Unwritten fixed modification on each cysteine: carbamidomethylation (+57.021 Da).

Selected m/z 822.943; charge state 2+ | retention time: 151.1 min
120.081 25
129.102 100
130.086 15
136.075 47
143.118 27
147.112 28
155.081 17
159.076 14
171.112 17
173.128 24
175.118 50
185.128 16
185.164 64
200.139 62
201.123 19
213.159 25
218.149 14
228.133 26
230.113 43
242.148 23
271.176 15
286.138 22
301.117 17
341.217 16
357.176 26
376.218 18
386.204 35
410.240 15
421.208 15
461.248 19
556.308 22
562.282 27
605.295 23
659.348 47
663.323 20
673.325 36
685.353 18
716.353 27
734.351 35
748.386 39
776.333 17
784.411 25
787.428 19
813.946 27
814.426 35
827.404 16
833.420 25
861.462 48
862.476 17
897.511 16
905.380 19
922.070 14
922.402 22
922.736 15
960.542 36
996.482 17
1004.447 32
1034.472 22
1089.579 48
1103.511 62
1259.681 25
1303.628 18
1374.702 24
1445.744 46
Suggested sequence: AKADGLEVLSVADASAK [very high]
Bond coverage: 12 of 16
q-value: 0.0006
Measured neutral mass: 1643.871 Da
Order not shown by the fragments: G5-L6, S10-V11, A12-D13, A14-S15
Fragment assignments:
  147.112 y1
  218.149 y2
  376.218 y4
  562.282 y6
  748.386 y8
  861.462 y9
  960.542 y10
  1089.579 y11
  1259.681 y13
  1374.702 y14
  1445.744 y15
  787.428 y16++
  200.139 b2
  271.176 b3
  386.204 b4
  556.308 b6
  685.353 b7
  784.411 b8
  897.511 b9
  129.102 y1-H2O
  130.086 y1-NH3
  201.123 y2-NH3
  813.946 p-H2O++
  814.426 p-NH3++
  230.113 internal ASA
  286.138 internal DGL
  357.176 internal ADGL

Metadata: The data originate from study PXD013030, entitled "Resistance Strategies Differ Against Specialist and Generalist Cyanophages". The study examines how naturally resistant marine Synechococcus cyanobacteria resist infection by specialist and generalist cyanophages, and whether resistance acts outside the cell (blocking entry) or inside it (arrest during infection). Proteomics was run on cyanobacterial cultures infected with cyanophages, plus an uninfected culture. Sample details: organism: Synechococcus; treatment: cyanophage infection. Protease: trypsin. Setup: Q Exactive, HCD.